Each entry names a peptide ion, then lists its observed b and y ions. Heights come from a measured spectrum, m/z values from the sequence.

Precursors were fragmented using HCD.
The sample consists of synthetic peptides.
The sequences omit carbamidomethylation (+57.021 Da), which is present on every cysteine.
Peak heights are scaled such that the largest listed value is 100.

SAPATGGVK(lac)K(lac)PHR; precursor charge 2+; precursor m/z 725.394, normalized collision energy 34
159.076	7	b2
175.119	22	y1
256.129	13	b3
312.178	5	y2
327.166	11	b4
409.231	74	y3
428.214	2	b5
454.769	2	y6++
483.280	3	y7++
485.235	1	b6
511.791	10	y8++
542.257	1	b7
562.315	28	y9++
597.833	9	y10++
609.347	31	y4
638.338	1	b12++
641.325	2	b8
646.359	94	y11++
681.878	4	y12++
809.463	55	y5
841.441	1	b9
908.531	15	y6
965.553	40	y7
1022.574	100	y8
1041.557	2	b10
1123.622	89	y9
1194.659	41	y10
1275.669	1	b12
1291.712	20	y11

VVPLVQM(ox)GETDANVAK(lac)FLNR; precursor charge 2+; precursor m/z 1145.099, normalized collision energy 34
175.119	100	y1
199.144	12	b2
289.162	15	y2
402.246	16	y3
409.281	25	b4
549.314	36	y4
820.468	28	y6
1033.579	12	y8
1104.616	22	y9
1320.691	23	y11
1506.755	26	y13

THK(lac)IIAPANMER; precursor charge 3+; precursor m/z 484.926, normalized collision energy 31
175.119	100	y1
239.114	15	b2
276.661	2	b4++
359.171	51	y6++
368.721	7	b6++
417.248	2	b7++
435.202	17	y3
439.230	47	b3
451.232	18	y8++
549.245	25	y4
552.314	38	b4
620.282	41	y5
665.398	23	b5
676.361	1	y11++
717.335	79	y6
736.435	14	b6
788.372	7	y7
833.488	1	b7
904.525	3	b8
1014.540	3	y9

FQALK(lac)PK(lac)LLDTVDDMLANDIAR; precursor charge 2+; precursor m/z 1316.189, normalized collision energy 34
175.119	18	y1
246.156	8	y2
276.134	76	b2
347.171	100	b3
359.240	31	y3
460.255	17	b4
474.267	4	y4
588.310	9	y5
659.347	14	y6
660.372	5	b5
772.431	10	y7
903.472	45	y8
986.506	5	y17++
987.019	4	b16++
1018.499	33	y9
1133.526	16	y10
1232.594	9	y11
1333.642	31	y12
1448.669	24	y13
1561.753	26	y14
1674.837	12	y15
1874.953	6	y16
1972.006	63	y17
1973.030	71	b16

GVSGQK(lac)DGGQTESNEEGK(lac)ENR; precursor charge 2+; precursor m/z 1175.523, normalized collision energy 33
157.097	10	b2
175.119	38	y1
244.129	8	b3
289.162	42	y2
418.204	37	y3
618.321	12	y4
629.325	10	b6
675.342	100	y5
744.352	15	b7
804.385	30	y6
933.427	25	y7
986.454	10	b10
1047.470	33	y8
1134.502	90	y9
1263.545	37	y10
1364.592	63	y11
1492.651	19	y12
1549.672	31	y13
1606.694	52	y14
1721.721	44	y15
1921.837	19	y16

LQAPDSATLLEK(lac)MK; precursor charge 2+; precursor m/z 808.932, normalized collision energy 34
147.113	19	y1
242.150	100	b2
278.153	6	y2
313.187	25	b3
478.269	19	y3
607.312	14	y4
652.842	8	y11++
720.396	25	y5
833.480	13	y6
897.468	9	b9
934.528	23	y7
1005.565	8	y8
1092.597	20	y9
1207.624	19	y10
1304.677	63	y11
1375.714	32	y12

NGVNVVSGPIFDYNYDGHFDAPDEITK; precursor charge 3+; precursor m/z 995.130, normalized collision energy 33
136.074	63	imm Y
147.113	45	y1
248.160	50	y2
361.245	37	y3
490.287	41	y4
702.367	100	y6
773.404	76	y7
888.431	42	y8
892.892	26	y15++
1023.939	28	y17++
1035.499	46	y9
1129.008	43	y19++
1157.519	30	y20++
1172.558	36	y10
1201.035	47	y21++
1229.580	67	y11
1344.607	45	y12
1621.713	28	y14
1899.803	24	y16

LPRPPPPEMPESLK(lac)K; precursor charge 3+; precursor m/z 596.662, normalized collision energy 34
147.113	6	y1
184.126	1	b3++
211.144	2	b2
232.653	32	b4++
281.179	34	b5++
329.705	26	b6++
347.229	28	y2
367.245	11	b3
378.232	3	b7++
387.224	54	y6++
442.753	13	b8++
452.744	4	y7++
460.313	9	y3
464.298	14	b4
508.273	3	b9++
547.345	31	y4
561.351	3	b5
614.318	2	y10++
676.388	20	y5
773.440	96	y6
837.948	6	y14++
884.499	100	b8
904.481	15	y7
1015.539	25	b9
1033.523	7	y8
1130.576	14	y9
1227.629	3	y10